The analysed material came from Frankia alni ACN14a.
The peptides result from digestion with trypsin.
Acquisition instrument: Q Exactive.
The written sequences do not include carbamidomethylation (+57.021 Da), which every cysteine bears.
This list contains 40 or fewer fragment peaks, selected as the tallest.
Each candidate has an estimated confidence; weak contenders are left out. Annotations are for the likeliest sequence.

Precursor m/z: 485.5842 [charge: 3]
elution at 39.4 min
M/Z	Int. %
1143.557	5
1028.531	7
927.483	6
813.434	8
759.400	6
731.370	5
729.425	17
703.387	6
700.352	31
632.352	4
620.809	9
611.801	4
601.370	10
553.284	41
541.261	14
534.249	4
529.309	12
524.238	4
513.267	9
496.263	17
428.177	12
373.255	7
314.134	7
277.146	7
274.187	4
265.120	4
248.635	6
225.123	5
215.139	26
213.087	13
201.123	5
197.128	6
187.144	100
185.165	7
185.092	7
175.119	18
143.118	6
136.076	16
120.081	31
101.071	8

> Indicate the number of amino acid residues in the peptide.
Residue count: 13.

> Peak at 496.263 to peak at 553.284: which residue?
With a residue mass of 57.021, glycine (G) matches the gap of 57.021.

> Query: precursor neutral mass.
From (m/z − 1.00728) × 3 we get 1453.731 Da.

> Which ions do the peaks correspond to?
175.119 is y1 +R; 496.263 is y4 +PSH; 248.635 is y4^2; 553.284 is y5 +G; 277.146 is y5^2; 700.352 is y6 +F; 813.434 is y7 +L; 927.483 is y8 +N; 1028.531 is y9 +T; 620.809 is y11^2 +PD; 215.139 is b2 +TL; 611.801 is y11-H2O^2; 197.128 is b2-H2O; 187.144 is a2; 185.092 is int. PS; 213.087 is int. PD; 314.134 is int. PDT; 428.177 is int. PDTN; 541.261 is int. PDTNL; 120.081 is Imm-F

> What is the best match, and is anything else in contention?
TLPDTNLFGPSHR
Probability: 0.99
Other contenders: none

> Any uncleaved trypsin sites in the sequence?
The peptide contains none.